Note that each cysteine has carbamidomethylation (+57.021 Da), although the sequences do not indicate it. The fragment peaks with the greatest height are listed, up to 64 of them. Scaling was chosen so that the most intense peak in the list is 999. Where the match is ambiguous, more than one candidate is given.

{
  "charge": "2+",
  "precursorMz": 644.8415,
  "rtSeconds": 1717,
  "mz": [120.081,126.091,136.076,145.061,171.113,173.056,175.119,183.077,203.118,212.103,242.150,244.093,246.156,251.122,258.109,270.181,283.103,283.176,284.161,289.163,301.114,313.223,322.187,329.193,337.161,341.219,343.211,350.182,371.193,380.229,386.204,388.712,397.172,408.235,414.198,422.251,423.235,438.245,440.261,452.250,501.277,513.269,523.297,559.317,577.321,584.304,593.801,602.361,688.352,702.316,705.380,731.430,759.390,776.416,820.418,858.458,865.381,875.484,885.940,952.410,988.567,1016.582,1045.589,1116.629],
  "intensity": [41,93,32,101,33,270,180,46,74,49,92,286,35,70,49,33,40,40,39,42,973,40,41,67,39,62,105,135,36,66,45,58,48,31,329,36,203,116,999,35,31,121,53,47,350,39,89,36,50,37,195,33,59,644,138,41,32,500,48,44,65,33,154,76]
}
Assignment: (carb)-EAGLVAQHPPAR (0.99)
PTMs: carbamylation on the N-terminus
Chemical formula: C55H89N19O17
Calculated monoisotopic mass: 1287.6684 Da
Matched intensity: 80%
Backbone bonds with an ion: 11 of 11
Protein: Protein cholesin (CHLSN, Q9BRJ6)
Organism: Homo sapiens
Measured neutral mass: 1287.668 Da
Assigned peaks: 145.061 is a1 | 171.113 is internal GL | 173.056 is b1 | 175.119 is y1 | 242.150 is internal AGL | 244.093 is b2 | 246.156 is y2 | 270.181 is internal GLV | 283.103 is b3-H2O | 301.114 is b3 | 337.161 is internal AQH | 341.219 is internal AGLV | 343.211 is y3 | 386.204 is a4 | 388.712 is y7 2+ | 414.198 is b4 | 422.251 is y4-H2O | 423.235 is y4-NH3 | 438.245 is y8 2+ | 440.261 is y4 | 513.269 is b5 | 523.297 is y10 2+ | 577.321 is y5 | 584.304 is b6 | 688.352 is y6-NH3 | 705.380 is y6 | 759.390 is y7-NH3 | 776.416 is y7 | 858.458 is y8-NH3 | 875.484 is y8 | 988.567 is y9 | 1045.589 is y10 | 1116.629 is y11

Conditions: The sample was prepared from Homo sapiens. Experimental condition: clinical group: histologically normal; time: adult; material: CD4+ T cells; extract: basic reversed-phase peptide fractionation; method: basic reversed-phase fractionation, LTQ Orbitrap Elite; fraction: 22. Digest: trypsin. Fragmentation mode: HCD.